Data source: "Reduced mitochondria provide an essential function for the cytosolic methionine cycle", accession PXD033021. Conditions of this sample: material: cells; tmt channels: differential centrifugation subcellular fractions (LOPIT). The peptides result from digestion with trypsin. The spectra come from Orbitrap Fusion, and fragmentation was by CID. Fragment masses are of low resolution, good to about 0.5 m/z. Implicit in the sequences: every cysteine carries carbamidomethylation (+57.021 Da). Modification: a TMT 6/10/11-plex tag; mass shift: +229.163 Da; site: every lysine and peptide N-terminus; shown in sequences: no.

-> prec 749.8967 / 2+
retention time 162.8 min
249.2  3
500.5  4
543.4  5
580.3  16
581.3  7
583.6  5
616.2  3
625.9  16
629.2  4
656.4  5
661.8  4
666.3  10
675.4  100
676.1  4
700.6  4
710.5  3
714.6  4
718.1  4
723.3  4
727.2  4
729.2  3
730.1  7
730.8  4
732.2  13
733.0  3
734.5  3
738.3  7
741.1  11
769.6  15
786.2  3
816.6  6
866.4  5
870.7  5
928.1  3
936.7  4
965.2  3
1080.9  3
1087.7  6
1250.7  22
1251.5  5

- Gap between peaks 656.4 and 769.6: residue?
  The residue mass of leucine or isoleucine (L/I) is 113.1, which matches the gap of 113.2.

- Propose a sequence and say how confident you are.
  AIELLTGCYVM
Confidence: 0.99
Close rivals: n/a

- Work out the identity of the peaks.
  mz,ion
249.2,y2
543.4,b3
629.2,y5
656.4,b4
741.1,p-H2O^2
769.6,b5
870.7,b6
1087.7,b8
1250.7,b9